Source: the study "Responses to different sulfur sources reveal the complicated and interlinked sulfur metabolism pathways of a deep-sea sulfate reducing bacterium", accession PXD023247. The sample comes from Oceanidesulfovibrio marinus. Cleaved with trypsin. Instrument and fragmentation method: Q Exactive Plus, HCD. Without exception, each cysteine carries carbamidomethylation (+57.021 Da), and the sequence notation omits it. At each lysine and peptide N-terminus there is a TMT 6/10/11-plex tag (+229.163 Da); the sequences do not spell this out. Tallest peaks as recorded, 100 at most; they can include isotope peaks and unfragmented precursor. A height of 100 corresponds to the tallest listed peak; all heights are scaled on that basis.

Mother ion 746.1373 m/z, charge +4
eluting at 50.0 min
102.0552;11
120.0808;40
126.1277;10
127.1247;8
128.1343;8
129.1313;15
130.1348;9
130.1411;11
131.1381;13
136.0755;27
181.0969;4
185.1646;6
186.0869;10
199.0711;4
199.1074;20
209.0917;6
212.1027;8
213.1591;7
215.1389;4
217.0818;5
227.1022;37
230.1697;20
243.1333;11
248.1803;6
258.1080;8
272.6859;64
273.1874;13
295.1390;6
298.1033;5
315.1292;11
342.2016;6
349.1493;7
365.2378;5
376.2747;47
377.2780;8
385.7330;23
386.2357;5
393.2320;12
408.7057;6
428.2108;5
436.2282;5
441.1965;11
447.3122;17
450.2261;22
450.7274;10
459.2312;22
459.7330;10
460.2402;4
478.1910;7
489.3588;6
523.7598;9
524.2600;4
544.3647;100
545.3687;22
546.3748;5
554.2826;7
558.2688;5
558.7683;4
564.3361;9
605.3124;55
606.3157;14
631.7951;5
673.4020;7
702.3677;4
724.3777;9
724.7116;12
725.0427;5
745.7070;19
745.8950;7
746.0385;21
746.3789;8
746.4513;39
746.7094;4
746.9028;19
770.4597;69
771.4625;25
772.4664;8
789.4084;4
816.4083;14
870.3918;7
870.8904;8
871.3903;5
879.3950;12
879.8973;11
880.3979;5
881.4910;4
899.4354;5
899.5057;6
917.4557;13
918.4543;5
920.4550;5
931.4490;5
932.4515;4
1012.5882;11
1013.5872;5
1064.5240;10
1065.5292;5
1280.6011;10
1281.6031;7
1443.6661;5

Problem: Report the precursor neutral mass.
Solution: Take the m/z, subtract 1.00728, multiply what remains by 4, and you get 2980.520 Da.

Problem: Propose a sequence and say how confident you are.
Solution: YPDPNTFSEYGQELVIEPEPAK
Assignment confidence: 0.99

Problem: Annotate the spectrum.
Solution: 102.06 = imm E, 120.08 = imm F, 126.13 = tag reporter, 127.12 = tag reporter, 128.13 = tag reporter, 129.13 = tag reporter, 130.13 = tag reporter, 130.14 = tag reporter, 131.14 = tag reporter, 136.08 = imm Y, 185.16 = internal LV-CO, 186.09 = internal GQ, 199.07 = internal SE-H2O, 199.11 = internal EP-CO, 209.09 = internal EP-H2O, 212.10 = internal PN, 213.16 = internal LV, 215.14 = internal EL-CO, 217.08 = internal SE, 227.10 = internal EP, 230.17 = intact tag, 243.13 = internal EL, 258.11 = internal QE, 272.69 = y3++, 273.19 = y3++ 13C, 315.13 = internal GQE, 342.20 = internal ELV, 349.15 = internal YGQ, 365.24 = a1, 376.27 = y1, 377.28 = y1 13C, 385.73 = y5++, 386.24 = y5++ 13C, 393.23 = b1, 428.21 = internal GQEL, 447.31 = y2, 478.19 = internal EYGQ, 544.36 = y3, 545.37 = y3 13C, 546.37 = y3 13C2, 605.31 = b3, 606.32 = b3 13C, 673.40 = y4, 702.37 = b4, 770.46 = y5, 771.46 = y5 13C, 772.47 = y5 13C2, 816.41 = b5, 881.49 = y6-H2O, 899.51 = y6, 917.46 = b6, 918.45 = b6 13C, 1012.59 = y7, 1013.59 = y7 13C, 1064.52 = b7, 1065.53 = b7 13C, 1280.60 = b9, 1281.60 = b9 13C, 1443.67 = b10

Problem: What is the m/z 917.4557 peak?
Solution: The signal at m/z 917.4557 corresponds to b6, namely the first 6 residues (YPDPNT), charge 1+.

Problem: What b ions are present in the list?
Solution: b1, b3, b4, b5, b6, b7, b9 and b10.